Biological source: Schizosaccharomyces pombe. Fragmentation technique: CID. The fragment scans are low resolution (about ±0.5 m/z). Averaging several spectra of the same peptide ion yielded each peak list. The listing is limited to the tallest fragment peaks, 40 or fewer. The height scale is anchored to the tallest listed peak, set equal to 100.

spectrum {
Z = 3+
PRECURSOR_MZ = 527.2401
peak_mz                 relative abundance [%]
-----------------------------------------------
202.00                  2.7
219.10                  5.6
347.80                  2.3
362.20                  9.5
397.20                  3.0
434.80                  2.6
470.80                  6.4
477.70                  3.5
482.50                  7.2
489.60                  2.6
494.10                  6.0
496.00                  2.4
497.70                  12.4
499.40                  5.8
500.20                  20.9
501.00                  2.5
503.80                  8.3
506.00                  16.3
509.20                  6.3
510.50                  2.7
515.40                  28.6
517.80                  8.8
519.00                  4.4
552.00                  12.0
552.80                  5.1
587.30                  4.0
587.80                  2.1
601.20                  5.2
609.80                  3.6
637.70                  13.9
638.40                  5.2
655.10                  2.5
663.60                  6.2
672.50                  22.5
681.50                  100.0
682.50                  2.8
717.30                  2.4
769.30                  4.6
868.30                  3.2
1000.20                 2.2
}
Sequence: AM(+15.99)STAPHVEYDAGSK (0.99)
Modified residues: oxidation on M2
Calculated mass: 1578.6984 Da
Share of listed intensity explained: 55%
Protein's organism: Schizosaccharomyces pombe
Order not shown by the fragments: A1-M2, P6-H7, Y10-D11, A12-S14
Peak identities: 219.10 [b2]; 362.20 [y4]; 434.80 [y8(2+)]; 470.80 [b9(2+)]; 497.70 [y14-18(3+)]; 552.00 [y10(2+)]; 587.30 [y11(2+)]; 609.80 [b11(2+)]; 637.70 [y12(2+)]; 672.50 [y13-18(2+)]; 681.50 [y13(2+)]; 717.30 [b14(2+)]; 769.30 [y7]; 868.30 [y8]